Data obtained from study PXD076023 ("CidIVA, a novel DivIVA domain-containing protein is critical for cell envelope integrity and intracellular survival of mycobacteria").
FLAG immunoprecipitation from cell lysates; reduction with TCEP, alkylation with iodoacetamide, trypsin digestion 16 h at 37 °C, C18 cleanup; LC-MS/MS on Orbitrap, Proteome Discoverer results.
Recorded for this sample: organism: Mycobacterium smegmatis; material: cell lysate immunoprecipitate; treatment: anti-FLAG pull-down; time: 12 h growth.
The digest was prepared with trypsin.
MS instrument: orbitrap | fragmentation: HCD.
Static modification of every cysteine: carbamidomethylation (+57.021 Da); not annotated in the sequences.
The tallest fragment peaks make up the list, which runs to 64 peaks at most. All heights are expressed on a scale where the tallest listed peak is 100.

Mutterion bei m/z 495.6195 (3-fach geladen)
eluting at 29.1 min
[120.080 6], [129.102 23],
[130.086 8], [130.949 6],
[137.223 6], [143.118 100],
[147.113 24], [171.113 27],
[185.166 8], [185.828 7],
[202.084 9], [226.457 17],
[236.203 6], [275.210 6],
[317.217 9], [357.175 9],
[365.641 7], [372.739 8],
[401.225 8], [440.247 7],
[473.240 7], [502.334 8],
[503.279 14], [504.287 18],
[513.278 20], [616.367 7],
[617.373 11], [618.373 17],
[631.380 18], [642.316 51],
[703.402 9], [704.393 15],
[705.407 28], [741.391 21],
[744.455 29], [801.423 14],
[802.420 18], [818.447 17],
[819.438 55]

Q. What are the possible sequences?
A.
- RIQDEVLENLKK (confidence 99%)

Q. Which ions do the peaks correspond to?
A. 129.102: y1-H2O | 130.086: y1-NH3 | 147.113: y1 | 275.210: y2 | 357.175: int. IQD | 372.739: y6²⁺ | 502.334: y4 | 513.278: b4 | 631.380: y5 | 642.316: b5 | 741.391: b6 | 744.455: y6
Likely also present: GLNSLADAVK/2 at m/z 494.28, with 171.113: b2 | 317.217: y3 | 503.279: y5 | 616.367: y6 | 703.402: y7